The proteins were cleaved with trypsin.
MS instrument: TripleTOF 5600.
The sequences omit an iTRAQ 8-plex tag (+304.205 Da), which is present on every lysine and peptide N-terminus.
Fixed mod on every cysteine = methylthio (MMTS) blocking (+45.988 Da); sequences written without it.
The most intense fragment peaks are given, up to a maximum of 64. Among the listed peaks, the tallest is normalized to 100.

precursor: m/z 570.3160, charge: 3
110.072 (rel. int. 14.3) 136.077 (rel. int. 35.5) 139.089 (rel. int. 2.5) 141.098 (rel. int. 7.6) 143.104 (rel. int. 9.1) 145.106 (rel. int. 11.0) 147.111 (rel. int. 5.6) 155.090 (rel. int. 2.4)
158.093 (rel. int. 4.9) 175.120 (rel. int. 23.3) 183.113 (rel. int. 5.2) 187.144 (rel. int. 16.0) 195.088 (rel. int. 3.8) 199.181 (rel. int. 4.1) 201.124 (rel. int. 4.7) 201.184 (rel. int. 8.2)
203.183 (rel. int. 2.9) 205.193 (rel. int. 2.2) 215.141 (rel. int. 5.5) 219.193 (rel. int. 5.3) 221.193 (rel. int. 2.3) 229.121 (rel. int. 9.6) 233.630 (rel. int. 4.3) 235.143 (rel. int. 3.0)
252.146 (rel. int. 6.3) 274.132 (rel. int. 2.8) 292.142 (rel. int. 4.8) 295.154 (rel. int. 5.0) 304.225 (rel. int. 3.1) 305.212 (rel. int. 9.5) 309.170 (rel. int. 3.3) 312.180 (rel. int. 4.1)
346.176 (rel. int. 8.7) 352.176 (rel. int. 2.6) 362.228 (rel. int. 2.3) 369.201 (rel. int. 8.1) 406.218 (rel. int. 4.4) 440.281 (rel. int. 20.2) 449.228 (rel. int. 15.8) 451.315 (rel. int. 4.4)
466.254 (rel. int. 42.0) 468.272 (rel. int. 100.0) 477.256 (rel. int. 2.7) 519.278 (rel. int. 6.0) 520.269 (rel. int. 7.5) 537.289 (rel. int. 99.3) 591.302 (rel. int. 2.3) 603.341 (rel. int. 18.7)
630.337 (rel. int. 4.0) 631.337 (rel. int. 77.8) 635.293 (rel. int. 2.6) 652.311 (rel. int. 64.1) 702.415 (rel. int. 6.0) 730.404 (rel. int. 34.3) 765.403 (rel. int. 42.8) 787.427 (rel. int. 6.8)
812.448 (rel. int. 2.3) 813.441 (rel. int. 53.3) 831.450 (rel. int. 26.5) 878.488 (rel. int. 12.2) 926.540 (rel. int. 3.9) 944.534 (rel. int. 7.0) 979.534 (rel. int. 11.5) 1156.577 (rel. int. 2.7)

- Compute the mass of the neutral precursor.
  (m/z − 1.00728) × 3 = 1707.926 Da.

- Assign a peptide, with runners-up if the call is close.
  YYVTIIDAPGHR [almost certain]

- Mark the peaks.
  y1 175.120 | y2 312.180 | y3 369.201 | y4 466.254 | y4++ 233.630 | y5 537.289 | y6 652.311 | y7 765.403 | y8 878.488 | y9 979.534 | b1 468.272 | b2 631.337 | b3 730.404 | b4 831.450 | b5 944.534 | y1-NH3 158.093 | y2-NH3 295.154 | y3-NH3 352.176 | y4-NH3 449.228 | y5-NH3 520.269 | y6-NH3 635.293 | b4-H2O 813.441 | b5-H2O 926.540 | a1 440.281 | a2 603.341 | a3 702.415 | int. VT-H2O 183.113 | int. TI-CO 187.144 | int. GH 195.088 | int. VT 201.124 | int. TI 215.141 | int. PGH 292.142 | immonium H 110.072 | immonium Y 136.077 | tag ion 305.212